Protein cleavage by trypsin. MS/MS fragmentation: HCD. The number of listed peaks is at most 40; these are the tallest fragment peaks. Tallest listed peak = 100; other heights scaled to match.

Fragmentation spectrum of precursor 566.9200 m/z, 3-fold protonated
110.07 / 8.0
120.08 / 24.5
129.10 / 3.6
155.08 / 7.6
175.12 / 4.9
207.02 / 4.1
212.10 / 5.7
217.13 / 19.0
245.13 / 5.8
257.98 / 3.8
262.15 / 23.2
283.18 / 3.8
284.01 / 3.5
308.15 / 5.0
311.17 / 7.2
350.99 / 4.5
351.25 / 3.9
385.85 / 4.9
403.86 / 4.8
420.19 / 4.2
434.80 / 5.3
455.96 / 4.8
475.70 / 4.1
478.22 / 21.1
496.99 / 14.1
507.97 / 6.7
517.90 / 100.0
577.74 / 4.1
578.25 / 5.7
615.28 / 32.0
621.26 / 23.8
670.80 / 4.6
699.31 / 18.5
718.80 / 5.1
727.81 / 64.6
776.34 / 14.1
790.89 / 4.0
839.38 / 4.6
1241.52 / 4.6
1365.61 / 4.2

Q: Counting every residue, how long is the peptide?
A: 16 amino acid residues.

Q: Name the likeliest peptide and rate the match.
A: FPGGVSGEESHHSESR
Est. probability: 99%
Other possibilities: none close

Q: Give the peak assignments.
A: y15^3 517.90, y14^2 727.81, y5 615.28, imm(F) 120.08, y11^2 621.26, y2 262.15, y4 478.22, a2 217.13, y13^2 699.31, y15^2 776.34, imm(H) 110.07, internal-PG 155.08, internal-PGGV 311.17, b2 245.13, y10^2 isotope 578.25, internal-PGG 212.10, y14-H2O^2 718.80, y5^2 308.15, y1 175.12, y7 839.38, y12^2 670.80, y11 1241.52, y7^2 420.19, y10^2 577.74, y8-H2O^2 475.70